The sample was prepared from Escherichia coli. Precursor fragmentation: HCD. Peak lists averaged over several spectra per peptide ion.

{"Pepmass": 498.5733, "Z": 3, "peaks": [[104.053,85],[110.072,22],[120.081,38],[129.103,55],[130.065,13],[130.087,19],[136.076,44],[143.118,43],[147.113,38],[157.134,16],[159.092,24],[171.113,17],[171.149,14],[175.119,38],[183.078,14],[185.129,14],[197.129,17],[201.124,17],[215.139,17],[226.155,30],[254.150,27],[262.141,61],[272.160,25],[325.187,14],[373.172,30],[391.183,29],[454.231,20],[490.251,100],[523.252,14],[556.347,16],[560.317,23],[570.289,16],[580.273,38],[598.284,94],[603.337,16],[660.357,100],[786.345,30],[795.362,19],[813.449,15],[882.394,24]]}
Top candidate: YN[Deamidated]DINKVEPMNR - 25%; YNDINKVEPMN[Deamidated]R - 20%; YNDIN[Deamidated]KVEPMNR - 15%
Localization is not certain.
Peaks accounted for, taking the likeliest candidate:
- imm(M), 104.053
- imm(Y), 136.076
- y1+, 175.119
- y6++, 373.172